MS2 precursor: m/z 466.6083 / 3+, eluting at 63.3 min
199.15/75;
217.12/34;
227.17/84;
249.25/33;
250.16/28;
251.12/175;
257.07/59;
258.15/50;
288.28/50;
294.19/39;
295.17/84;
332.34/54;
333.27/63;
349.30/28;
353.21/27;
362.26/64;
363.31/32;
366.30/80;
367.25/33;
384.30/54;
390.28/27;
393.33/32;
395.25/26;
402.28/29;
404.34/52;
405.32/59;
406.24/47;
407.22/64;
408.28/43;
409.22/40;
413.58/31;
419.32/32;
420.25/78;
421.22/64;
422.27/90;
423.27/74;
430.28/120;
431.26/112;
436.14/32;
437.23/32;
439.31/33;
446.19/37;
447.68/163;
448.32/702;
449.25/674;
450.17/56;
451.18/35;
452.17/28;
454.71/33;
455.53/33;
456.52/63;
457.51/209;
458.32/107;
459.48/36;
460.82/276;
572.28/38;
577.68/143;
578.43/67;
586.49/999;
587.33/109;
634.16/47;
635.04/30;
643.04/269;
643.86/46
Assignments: b2 227.17, y2 288.28, parent-H2O^3+ 460.82, y5 572.28, y10^2+ 586.49, y11^2+ 643.04
Call: ILNKLDENGIIR, firm
Formula: C61H108N18O19; Mass error: -0.5 ppm; Matched intensity: 27%; Cleavages seen: 4 of 11; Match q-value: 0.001; Species: Borreliella burgdorferi; Order taken from the database: N3-E7, N8-I10, I11-R12

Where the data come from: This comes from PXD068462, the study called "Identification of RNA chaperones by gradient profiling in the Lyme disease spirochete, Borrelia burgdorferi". In terms of species, the sample is from Borreliella burgdorferi. Gradient profiling of Borrelia burgdorferi lysate on a glycerol gradient to find RNA-binding proteins that co-sediment with small RNAs and nascent mRNAs. Proteins in each gradient fraction of one lysate were identified by label-free LC-MS/MS; candidate proteins were then tested for RNA chaperone activity in vitro. Recorded for this sample: run type: fraction series; strain: B31-5A4; material: cell lysate; medium: BSK-II medium; extract: glycerol gradient 10-40% fraction; fraction: fraction 5. Proteins were proteolysed with trypsin. MS/MS on LTQ Orbitrap Velos, fragmentation by CID. Expect fragment mass errors of up to 0.5 m/z.